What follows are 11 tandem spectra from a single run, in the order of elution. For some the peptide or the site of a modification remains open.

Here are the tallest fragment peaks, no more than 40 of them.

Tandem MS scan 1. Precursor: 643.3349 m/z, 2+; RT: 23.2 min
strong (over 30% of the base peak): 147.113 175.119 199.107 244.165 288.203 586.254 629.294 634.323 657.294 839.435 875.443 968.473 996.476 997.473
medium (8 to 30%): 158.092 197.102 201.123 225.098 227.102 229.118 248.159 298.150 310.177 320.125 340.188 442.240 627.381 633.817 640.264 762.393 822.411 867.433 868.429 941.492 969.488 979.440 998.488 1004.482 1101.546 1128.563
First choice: LAPENGEVEVTK
Probability: 90%
Calculated monoisotopic mass: 1284.6561 Da
Precursor mass error: -0.7 ppm
Intensity explained: 15%
Organism: Madurella mycetomatis
Peak assignments:
  147.113 y1
  248.159 y2
  875.443 y8
  1004.482 y9
  1101.546 y10
  634.323 precursor-H2O^2+

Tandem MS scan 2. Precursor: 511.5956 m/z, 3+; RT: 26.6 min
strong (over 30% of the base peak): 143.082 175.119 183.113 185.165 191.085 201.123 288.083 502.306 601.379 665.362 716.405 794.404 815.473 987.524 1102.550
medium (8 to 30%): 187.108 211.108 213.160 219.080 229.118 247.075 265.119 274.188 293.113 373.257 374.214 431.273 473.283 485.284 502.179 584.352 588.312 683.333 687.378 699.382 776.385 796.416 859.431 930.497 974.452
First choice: VISMDGDVDVAQRK
Probability: 99%
Calculated monoisotopic mass: 1531.7664 Da
Precursor mass error: -1.0 ppm
Intensity explained: 62%
Organism: Madurella mycetomatis
Peak assignments:
  431.273 y3
  502.306 y4
  601.379 y5
  716.405 y6
  815.473 y7
  930.497 y8
  987.524 y9
  1102.550 y10
  213.160 b2
  485.284 y4-NH3
  584.352 y5-NH3
  699.382 y6-NH3
  185.165 a2
  183.113 internal IS-H2O
  191.085 internal SM-CO
  201.123 internal IS
  219.080 internal SM
  247.075 internal MD
  288.083 internal DGD

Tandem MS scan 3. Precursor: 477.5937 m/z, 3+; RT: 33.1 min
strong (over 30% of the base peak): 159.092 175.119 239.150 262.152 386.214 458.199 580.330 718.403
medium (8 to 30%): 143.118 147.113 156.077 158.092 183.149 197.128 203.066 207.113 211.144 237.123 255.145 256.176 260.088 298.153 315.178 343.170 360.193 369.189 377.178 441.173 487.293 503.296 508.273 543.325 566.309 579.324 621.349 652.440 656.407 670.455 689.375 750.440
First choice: RGEDVRPIFWR
Probability: 99%
Calculated monoisotopic mass: 1429.7579 Da
Precursor mass error: +1.0 ppm
Intensity explained: 50%
Organism: Madurella mycetomatis
Peak assignments:
  175.119 y1
  508.273 y3
  621.349 y4
  718.403 y5
  487.293 y7^2+
  343.170 b3
  458.199 b4
  158.092 y1-NH3
  441.173 b4-NH3
  315.178 a3
  183.149 internal PI-CO
  211.144 internal PI
  256.176 internal VR
  159.092 imm W

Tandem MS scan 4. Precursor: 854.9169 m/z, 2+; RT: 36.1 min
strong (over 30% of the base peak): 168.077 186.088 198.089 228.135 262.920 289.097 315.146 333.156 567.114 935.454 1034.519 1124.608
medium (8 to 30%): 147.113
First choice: QGFLNDVYNERPEK
Probability: 90%
Calculated monoisotopic mass: 1707.8216 Da
Precursor mass error: -1.4 ppm
Intensity explained: 64%
Organism: Madurella mycetomatis
Peak assignments:
  147.113 y1
  935.454 y7
  1034.519 y8
  186.088 b2
  333.156 b3
  168.077 b2-H2O
  315.146 b3-H2O
  228.135 internal LN

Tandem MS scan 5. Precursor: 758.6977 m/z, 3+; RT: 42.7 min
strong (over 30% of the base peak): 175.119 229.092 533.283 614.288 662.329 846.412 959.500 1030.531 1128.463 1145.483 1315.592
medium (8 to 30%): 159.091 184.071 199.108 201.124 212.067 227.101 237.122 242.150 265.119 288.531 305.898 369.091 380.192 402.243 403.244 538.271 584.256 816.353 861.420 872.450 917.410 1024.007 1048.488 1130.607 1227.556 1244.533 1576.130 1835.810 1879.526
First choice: NNTSDVRNEDVALSPETWAR
Probability: 90%
Calculated monoisotopic mass: 2273.0673 Da
Precursor mass error: +1.8 ppm
Intensity explained: 56%
Organism: Madurella mycetomatis
Peak assignments:
  175.119 y1
  533.283 y4
  662.329 y5
  380.192 y6^2+
  846.412 y7
  959.500 y8
  1030.531 y9
  229.092 b2
  1145.483 b10
  1315.592 b12
  212.067 b2-NH3
  1128.463 b10-NH3
  199.108 internal PE-CO
  201.124 internal LS
  227.101 internal PE
  159.091 imm W

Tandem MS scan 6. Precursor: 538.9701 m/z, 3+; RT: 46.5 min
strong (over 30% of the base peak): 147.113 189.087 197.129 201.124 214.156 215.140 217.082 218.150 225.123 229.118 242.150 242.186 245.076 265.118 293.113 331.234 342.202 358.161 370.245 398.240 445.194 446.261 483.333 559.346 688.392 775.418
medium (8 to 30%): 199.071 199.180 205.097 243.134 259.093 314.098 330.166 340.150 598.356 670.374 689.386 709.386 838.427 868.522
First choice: LKQLIDESELDLAK
Probability: 99%
Calculated monoisotopic mass: 1613.8876 Da
Precursor mass error: +0.5 ppm
Intensity explained: 78%
Organism: Madurella mycetomatis
Peak assignments:
  147.113 y1
  218.150 y2
  331.234 y3
  446.261 y4
  559.346 y5
  688.392 y6
  775.418 y7
  242.186 b2
  370.245 b3
  483.333 b4
  201.124 y2-NH3
  670.374 y6-H2O
  189.087 internal ES-CO
  199.071 internal ES-H2O
  214.156 internal QL-CO
  215.140 internal EL-CO
  217.082 internal ES
  225.123 internal EL-H2O
  229.118 internal ID
  242.150 internal QL
  243.134 internal EL
  245.076 internal DE
  330.166 internal SEL
  340.150 internal IDE-H2O
  342.202 internal LID
  358.161 internal IDE
  445.194 internal IDES

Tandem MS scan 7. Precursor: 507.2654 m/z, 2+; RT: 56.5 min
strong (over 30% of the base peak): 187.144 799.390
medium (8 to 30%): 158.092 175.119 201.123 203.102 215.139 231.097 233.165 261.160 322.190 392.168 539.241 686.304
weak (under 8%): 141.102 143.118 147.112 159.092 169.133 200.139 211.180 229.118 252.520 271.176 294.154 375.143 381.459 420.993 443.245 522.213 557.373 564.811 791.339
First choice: TILFFGC(+57.02)R
Probability: 80%
Close rivals: TLLFFGC(+57.02)R (20%)
These differ only by I and L, which have the same mass.
Peak assignments (top candidate):
  175.119 y1
  392.168 y3
  539.241 y4
  686.304 y5
  799.390 y6
  215.139 b2
  158.092 y1-NH3
  375.143 y3-NH3
  522.213 y4-NH3
  187.144 a2
  233.165 internal LF-CO
  261.160 internal LF

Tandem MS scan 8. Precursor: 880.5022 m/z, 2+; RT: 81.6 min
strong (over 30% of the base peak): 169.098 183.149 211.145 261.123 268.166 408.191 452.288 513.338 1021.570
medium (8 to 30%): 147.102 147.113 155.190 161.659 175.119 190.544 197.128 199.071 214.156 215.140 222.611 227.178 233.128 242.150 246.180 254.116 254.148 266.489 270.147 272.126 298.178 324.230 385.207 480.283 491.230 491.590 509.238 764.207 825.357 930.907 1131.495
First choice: SSPLLQLPYFTPAVVK
Probability: 90%
Calculated monoisotopic mass: 1758.9920 Da
Precursor mass error: -1.2 ppm
Intensity explained: 45%
Organism: Madurella mycetomatis
Peak assignments:
  147.113 y1
  246.180 y2
  513.338 y5
  1021.570 y9
  272.126 b3
  385.207 b4
  254.116 b3-H2O
  480.283 b5-H2O
  268.166 internal PAV
  270.147 internal TPA
  324.230 internal PLL
  408.191 internal PYF
  452.288 internal PLLQ
  509.238 internal PYFT

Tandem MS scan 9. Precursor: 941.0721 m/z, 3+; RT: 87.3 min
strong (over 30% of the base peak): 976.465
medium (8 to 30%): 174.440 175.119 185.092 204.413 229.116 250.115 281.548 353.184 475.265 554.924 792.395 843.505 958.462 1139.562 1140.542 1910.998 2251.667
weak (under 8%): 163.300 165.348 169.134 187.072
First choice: SDNDENFFDELVEGYAPSSTESNVR
Probability: 60%
Peak assignments:
  175.119 y1
  475.265 y4
  353.184 y6^2+
  792.395 y7
  976.465 y9
  958.462 y9-H2O
  185.092 internal PS
  187.072 internal EG

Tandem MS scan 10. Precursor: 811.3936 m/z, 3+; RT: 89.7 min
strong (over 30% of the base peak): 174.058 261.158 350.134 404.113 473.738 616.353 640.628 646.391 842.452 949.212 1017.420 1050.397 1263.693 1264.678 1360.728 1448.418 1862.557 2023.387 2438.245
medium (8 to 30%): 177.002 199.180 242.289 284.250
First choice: (+42.01)-MDDFQAPAGPPPPQVPEGWVVR
Probability: 90%
Calculated monoisotopic mass: 2431.1631 Da
Precursor mass error: -1.7 ppm
Intensity explained: 36%
Organism: Madurella mycetomatis
Peak assignments:
  616.353 y5
  842.452 y7
  1263.693 y11
  1360.728 y12
  174.058 b1
  404.113 b3

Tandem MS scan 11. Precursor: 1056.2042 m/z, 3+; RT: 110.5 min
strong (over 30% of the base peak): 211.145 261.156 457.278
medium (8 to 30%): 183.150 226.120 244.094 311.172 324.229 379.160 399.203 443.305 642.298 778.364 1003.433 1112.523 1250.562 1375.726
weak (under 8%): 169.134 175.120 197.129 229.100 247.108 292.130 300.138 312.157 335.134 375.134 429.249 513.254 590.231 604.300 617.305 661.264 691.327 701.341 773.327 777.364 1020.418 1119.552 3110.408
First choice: QYSPMAVNEMVPLIFAGVNGYLDTVPVNK
Probability: 90%
Calculated monoisotopic mass: 3165.5879 Da
Precursor mass error: +0.9 ppm
Intensity explained: 73%
Organism: Madurella mycetomatis
Peak assignments:
  261.156 y2
  457.278 y4
  1375.726 y13
  292.130 b2
  379.160 b3
  777.364 b7
  1250.562 b11
  590.231 b5-NH3
  661.264 b6-NH3
  169.134 internal VP-CO
  183.150 internal PL-CO
  197.129 internal VP
  211.145 internal PL
  229.100 internal PM
  244.094 internal NE
  300.138 internal PMA
  311.172 internal PVN
  324.229 internal PLI
  335.134 internal NGY
  375.134 internal NEM
  513.254 internal PMAVN
  642.298 internal PMAVNE

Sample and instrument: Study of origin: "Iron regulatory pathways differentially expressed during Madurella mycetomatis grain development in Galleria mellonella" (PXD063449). Sample origin: Madurella mycetomatis. Recorded for this sample: strain: MM55; material: mycelia; treatment: iron limitation; time: 7 days; medium: iron-deplete yeast nitrogen base with glucose and glutamine, pH 6.5; extract: SDS lysate, FASP tryptic digest. Proteins were proteolysed with trypsin. Fragmentation was carried out by HCD, with Q Exactive as the instrument.